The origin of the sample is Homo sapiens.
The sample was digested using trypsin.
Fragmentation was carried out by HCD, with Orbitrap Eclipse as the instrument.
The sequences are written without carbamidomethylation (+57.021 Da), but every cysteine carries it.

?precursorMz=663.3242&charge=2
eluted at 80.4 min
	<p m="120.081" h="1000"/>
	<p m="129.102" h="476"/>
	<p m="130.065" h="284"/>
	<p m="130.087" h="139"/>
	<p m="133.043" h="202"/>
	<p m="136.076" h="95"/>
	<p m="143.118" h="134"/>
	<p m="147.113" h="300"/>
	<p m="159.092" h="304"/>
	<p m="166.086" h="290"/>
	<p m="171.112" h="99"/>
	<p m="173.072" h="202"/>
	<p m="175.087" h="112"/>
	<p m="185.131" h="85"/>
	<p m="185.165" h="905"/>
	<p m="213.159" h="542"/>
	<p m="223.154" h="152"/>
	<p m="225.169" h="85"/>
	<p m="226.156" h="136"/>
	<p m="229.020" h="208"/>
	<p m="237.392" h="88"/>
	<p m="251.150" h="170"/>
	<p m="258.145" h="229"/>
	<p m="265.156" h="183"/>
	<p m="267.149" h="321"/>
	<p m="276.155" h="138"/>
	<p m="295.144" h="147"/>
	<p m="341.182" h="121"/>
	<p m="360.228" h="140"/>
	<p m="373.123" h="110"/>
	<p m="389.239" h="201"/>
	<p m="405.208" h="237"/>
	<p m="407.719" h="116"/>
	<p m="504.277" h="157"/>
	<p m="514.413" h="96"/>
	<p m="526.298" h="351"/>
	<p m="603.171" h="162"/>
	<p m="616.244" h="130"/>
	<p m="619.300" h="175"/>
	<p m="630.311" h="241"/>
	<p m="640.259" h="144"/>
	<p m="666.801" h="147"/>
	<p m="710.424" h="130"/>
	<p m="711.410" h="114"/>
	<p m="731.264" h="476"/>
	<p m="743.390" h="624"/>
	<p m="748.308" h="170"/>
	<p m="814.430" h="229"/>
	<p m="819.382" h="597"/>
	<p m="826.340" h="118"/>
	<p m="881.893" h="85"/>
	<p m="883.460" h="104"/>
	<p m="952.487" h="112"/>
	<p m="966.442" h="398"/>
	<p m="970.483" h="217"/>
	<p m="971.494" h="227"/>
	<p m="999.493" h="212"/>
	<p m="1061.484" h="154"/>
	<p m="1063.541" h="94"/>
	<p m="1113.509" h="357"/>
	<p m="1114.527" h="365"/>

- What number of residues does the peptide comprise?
  12 residues long.

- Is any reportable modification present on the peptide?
  Negative.

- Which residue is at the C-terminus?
  Phenylalanine, written F.

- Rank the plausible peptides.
  * KEDISGIASCVF (confident, 99%)

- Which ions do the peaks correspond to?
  {"120.08": "imm. F", "133.04": "imm. C(cam)", "166.09": "y1", "258.15": "b2", "265.16": "y2", "407.72": "b8++", "630.31": "b6", "743.39": "b7", "814.43": "b8", "883.46": "b9-H2O", "1061.48": "b10"}

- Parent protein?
  Lethal(2) giant larvae protein homolog 1 (LLGL1, Q15334), residues 906 to 917.

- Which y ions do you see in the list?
  y1 and y2.

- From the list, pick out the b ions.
  b2, b6, b7, b8 and b10.